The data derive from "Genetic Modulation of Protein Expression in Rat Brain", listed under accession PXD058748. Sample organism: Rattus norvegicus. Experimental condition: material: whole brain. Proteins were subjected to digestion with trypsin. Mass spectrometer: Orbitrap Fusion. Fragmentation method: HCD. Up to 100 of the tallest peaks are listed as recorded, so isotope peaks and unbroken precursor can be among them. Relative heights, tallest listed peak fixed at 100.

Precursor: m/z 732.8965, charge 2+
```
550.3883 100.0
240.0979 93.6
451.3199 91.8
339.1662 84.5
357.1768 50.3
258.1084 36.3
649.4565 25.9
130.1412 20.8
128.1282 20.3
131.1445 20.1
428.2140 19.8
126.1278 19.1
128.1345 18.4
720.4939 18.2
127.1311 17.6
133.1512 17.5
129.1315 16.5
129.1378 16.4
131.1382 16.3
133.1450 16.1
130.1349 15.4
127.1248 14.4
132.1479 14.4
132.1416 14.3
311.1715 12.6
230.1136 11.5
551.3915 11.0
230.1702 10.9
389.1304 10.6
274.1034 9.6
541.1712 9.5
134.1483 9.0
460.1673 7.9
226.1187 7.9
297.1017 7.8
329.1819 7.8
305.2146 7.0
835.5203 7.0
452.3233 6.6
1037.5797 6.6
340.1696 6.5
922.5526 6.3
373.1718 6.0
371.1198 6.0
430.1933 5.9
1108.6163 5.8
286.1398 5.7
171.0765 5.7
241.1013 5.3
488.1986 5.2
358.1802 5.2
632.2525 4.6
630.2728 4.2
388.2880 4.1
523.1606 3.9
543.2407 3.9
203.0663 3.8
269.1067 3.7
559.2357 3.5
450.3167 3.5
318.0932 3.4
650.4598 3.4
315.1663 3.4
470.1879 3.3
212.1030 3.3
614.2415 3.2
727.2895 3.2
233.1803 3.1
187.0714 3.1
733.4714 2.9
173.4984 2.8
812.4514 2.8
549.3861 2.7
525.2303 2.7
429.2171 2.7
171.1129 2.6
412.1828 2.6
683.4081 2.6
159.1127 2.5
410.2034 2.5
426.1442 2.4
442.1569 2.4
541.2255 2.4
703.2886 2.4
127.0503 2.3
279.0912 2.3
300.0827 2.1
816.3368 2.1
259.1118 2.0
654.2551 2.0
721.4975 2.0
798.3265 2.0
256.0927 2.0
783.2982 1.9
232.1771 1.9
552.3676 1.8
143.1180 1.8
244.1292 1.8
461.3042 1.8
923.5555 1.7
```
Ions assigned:
126.1278  tag reporter
127.1248  tag reporter
127.1311  tag reporter
128.1282  tag reporter
128.1345  tag reporter
129.1315  tag reporter
129.1378  tag reporter
130.1349  tag reporter
130.1412  tag reporter
131.1382  tag reporter
131.1445  tag reporter
132.1416  tag reporter
132.1479  tag reporter
133.1450  tag reporter
133.1512  tag reporter
134.1483  tag reporter
143.1180  int VA-CO
171.0765  b2
171.1129  int VA
187.0714  int AD
203.0663  int DS
226.1187  int GSV-H2O
230.1136  a3
240.0979  b3-H2O
241.1013  b3-H2O 13C
244.1292  int GSV
256.0927  int ADS-H2O
258.1084  b3
259.1118  b3 13C
274.1034  int ADS
286.1398  int VAD
300.0827  int DSD-H2O
305.2146  intact tag
315.1663  int GSVA
318.0932  int DSD
329.1819  a4
339.1662  b4-H2O
340.1696  b4-H2O 13C
357.1768  b4
358.1802  b4 13C
373.1718  int SVAD
389.1304  int ADSD
410.2034  b5-H2O
428.2140  b5
429.2171  b5 13C
451.3199  y1
452.3233  y1 13C
525.2303  b6-H2O
543.2407  b6
550.3883  y2
551.3915  y2 13C
630.2728  b7
649.4565  y3
650.4598  y3 13C
720.4939  y4
721.4975  y4 13C
727.2895  b8-H2O
798.3265  b9-H2O
816.3368  b9
835.5203  y5
922.5526  y6
923.5555  y6 13C
1037.5797  y7
1108.6163  y8
Call: (+42.01)-AGSVADSDAVVK(+304.21) - 99%
PTMs: acetylation on the N-terminus and a TMTpro tag on K12; Elemental formula: C56[13C]7H106N14[15N]2O23; Calculated monoisotopic mass: 1463.7792 Da; Error: -0.5 ppm; Bonds covered: 10 of 11; Organism: Rattus norvegicus; Neutral mass: 1463.778 Da